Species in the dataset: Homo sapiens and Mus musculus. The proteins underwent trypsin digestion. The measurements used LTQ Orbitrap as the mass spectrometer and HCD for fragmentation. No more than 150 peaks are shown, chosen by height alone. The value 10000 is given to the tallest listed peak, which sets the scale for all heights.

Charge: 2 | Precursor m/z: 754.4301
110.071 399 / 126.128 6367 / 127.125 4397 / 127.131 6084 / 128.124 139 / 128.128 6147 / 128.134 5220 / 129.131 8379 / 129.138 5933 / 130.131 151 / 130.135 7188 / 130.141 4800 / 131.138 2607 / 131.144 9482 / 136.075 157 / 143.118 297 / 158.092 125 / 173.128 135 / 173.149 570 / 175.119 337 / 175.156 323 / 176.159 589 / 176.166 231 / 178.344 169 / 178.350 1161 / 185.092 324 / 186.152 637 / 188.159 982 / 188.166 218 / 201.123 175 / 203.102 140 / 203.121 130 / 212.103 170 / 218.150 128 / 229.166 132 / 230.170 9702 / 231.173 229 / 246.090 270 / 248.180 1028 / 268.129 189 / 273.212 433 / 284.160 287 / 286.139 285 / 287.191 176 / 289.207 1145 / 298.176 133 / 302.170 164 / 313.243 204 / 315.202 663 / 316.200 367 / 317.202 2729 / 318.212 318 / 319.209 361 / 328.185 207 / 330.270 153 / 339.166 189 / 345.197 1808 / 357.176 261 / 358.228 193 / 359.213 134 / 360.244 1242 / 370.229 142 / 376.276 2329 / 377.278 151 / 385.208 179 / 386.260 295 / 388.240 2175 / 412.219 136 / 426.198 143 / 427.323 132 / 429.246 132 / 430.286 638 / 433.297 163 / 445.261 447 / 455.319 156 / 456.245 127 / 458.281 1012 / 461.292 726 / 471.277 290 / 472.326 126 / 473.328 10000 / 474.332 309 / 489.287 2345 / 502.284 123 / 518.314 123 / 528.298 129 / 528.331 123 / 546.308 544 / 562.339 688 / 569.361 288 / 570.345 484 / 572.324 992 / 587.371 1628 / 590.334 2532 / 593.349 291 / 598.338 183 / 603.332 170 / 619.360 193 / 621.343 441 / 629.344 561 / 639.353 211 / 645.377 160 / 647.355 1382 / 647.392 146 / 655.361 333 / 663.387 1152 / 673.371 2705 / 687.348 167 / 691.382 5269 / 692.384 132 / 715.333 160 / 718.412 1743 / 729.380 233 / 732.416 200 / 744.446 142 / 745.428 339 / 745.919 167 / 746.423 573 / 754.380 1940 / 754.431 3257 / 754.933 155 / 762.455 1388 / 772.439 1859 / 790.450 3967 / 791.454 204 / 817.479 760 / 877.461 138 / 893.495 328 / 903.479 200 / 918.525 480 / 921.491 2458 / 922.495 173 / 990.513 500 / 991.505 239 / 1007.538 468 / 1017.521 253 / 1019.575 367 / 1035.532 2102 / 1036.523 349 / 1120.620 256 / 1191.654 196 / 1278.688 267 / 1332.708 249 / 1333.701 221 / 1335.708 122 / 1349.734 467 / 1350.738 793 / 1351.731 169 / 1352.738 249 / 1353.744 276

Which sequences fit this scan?
(tmt)-SATTTVMNPK(tmt) (confident, 99%)

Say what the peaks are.
473.328	y2
230.170	cleaved tag
131.144	tag reporter
129.131	tag reporter
130.135	tag reporter
126.128	tag reporter
128.128	tag reporter
127.131	tag reporter
129.138	tag reporter
691.382	b5
128.134	tag reporter
130.141	tag reporter
127.125	tag reporter
790.450	b6
754.431	p^2
317.202	b1
673.371	b5-H2O
131.138	tag reporter
590.334	b4
921.491	b7
489.287	b3
376.276	y1
388.240	b2
1035.532	b8
772.439	b6-H2O
718.412	y4
587.371	y3
762.455	a6
360.244	a2
663.387	a5
289.207	a1
572.324	b4-H2O
817.479	y5
461.292	a3
562.339	a4
570.345	y3-NH3
918.525	y6
1007.538	a8
1019.575	y7
745.428	p-H2O^2
893.495	a7
185.092	internal TT-H2O
474.332	y2 M+1
471.277	b3-H2O
569.361	y3-H2O
284.160	internal TTV-H2O
246.090	internal MN
1120.620	y8
1017.521	b8-H2O
231.173	cleaved tag M+1
791.454	b6 M+1
903.479	b7-H2O
1191.654	y9
201.123	internal TV
922.495	b7 M+1
212.103	internal NP
745.919	p-NH3^2
302.170	internal TTV
455.319	y2-H2O
754.933	p^2 M+1
377.278	y1 M+1
130.131	tag reporter
370.229	b2-H2O
203.102	internal TT
128.124	tag reporter
173.128	internal TV-CO
692.384	b5 M+1